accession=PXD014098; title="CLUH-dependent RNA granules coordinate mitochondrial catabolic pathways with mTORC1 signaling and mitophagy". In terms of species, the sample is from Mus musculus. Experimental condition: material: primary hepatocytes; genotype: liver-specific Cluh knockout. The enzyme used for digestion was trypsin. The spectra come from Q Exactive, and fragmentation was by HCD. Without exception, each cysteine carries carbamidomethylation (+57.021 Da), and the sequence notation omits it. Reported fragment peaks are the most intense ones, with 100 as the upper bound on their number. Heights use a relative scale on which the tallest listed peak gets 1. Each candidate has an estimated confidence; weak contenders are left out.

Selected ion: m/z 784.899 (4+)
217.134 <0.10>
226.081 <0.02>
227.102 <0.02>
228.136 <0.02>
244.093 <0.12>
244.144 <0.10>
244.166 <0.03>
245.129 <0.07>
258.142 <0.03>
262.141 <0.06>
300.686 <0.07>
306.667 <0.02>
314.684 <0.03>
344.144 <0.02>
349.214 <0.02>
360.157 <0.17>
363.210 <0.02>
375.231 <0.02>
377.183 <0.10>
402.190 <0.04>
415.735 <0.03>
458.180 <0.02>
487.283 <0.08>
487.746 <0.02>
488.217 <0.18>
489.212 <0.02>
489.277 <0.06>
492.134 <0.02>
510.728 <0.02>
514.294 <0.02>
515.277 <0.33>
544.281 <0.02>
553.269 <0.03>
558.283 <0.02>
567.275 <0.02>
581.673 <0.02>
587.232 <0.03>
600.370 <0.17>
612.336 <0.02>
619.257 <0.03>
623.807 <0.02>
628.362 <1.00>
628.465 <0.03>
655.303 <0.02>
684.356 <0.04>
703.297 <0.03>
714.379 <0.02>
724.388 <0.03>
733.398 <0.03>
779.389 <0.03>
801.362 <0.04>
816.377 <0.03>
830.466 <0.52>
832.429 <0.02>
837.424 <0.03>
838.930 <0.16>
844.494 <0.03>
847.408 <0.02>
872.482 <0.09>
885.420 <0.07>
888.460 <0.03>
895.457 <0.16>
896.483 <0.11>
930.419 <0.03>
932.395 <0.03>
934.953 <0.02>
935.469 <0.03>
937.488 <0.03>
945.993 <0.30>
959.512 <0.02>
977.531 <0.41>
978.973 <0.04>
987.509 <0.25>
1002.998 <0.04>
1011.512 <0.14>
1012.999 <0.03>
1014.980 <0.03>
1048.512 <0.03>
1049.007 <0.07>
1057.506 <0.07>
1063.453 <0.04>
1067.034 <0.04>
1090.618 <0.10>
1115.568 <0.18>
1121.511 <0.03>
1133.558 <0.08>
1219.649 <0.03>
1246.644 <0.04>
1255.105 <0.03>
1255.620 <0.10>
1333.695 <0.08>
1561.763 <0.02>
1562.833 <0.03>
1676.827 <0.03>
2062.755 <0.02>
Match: MRNIIPFDQMTIDDLNEIFPETKLDK
Certainty: high, 99%
Elemental formula: C139H222N34O44S2
Theoretical neutral mass: 3135.5621 Da
Bond coverage: 18 of 25
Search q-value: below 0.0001
Protein: ATP synthase peripheral stalk subunit d, mitochondrial (Atp5pd, Q9DCX2)
Taxon: Mus musculus
Observed mass: 3135.567 Da
Residues whose order the peaks leave open: M1-N3, D13-L15, E21-K23, D25-K26
Peak annotations: y2 262.141, y3 375.231, y6 733.398, y7 830.466, y7^2 415.735, y8 977.531, y8^2 489.277, y9 1090.618, y10 1219.649, y11 1333.695, y14 1676.827, y14^2 838.930, y15^2 895.457, y16^2 945.993, y17^2 1011.512, y21^2 1255.105, b3 402.190, b4 515.277, b4^2 258.142, b5 628.362, b5^2 314.684, b6^2 363.210, b7 872.482, b8 987.509, b9 1115.568, b9^2 558.283, b10^2 623.807, y8-H2O 959.512, y16-NH3^2 937.488, y17-NH3^2 1002.998, y18-NH3^2 1067.034, b13-H2O^2 779.389, b17-H2O^2 1014.980, a4 487.283, a5 600.370, int PF-CO 217.134, int PE 227.102, int NI 228.136, int DQ 244.093, int PF 245.129, int IDD 344.144, int PFD 360.157, int PFDQ 488.217, int PFDQM 619.257, int PETKLD 684.356